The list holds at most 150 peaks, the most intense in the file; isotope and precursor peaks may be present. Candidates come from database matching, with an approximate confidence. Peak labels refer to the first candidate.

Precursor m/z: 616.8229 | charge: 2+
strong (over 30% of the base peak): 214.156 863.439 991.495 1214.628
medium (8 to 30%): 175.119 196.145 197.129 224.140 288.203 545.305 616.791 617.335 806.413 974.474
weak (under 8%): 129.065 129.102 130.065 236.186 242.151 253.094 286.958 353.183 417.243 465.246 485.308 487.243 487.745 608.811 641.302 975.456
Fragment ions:
m/z 175.119: y1 +R
m/z 288.203: y2 +L
m/z 417.243: y3 +E
m/z 545.305: y4 +Q
m/z 806.413: y7 +GGF
m/z 863.439: y8 +G
m/z 991.495: y9 +Q
m/z 242.151: b2 +QI
m/z 974.474: y9-NH3
m/z 487.243: y9-H2O++
m/z 487.745: y9-NH3++
m/z 224.140: b2-H2O
m/z 353.183: b3-NH3
m/z 214.156: a2
What it could be:
1. QIQGGGFQELR: almost certain, 99%
PTMs: none
Matched intensity: 67%
Bonds covered: 7 of 10
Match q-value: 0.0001
Organism: Trichoplusia ni
Measured neutral mass: 1231.631 Da

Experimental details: The study covers Spodoptera frugiperda and Trichoplusia ni. Conditions of this sample: strain: High Five; material: cells; extract: tryptic peptides, high pH reversed-phase prefractionated; method: MaxQuant Andromeda peak list, HCD FTMS. Digested with trypsin. Fragments with a clear isotope pattern were recalculated as singly charged ions.